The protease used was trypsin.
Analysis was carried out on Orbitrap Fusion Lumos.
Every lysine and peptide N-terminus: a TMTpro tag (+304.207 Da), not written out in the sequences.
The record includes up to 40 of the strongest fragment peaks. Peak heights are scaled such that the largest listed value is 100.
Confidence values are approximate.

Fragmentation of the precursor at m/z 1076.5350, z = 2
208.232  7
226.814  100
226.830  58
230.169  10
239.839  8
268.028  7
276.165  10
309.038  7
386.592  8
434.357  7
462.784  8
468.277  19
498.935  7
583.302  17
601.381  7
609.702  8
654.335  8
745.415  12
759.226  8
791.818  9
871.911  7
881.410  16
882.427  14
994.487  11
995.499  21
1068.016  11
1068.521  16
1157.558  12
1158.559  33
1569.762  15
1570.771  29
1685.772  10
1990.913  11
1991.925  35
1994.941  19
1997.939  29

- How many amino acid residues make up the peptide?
  16 residues in total.

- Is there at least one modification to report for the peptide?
  No reportable modification.

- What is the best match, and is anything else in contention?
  {"YDANNIYLAANYGETR": "confident, 99%"}

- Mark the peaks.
  276.165 -> y2+; 881.410 -> y8+; 994.487 -> y9+; 1157.558 -> y10+; 1569.762 -> y14+; 468.277 -> b1+; 583.302 -> b2+; 654.335 -> b3+; 882.427 -> b5+; 995.499 -> b6+; 1158.559 -> b7+; 1068.016 -> precursor-NH3++; 1068.521 -> precursor-NH3++ isotope; 1570.771 -> y14+ isotope

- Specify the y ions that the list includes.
  y2, y8, y9, y10 and y14.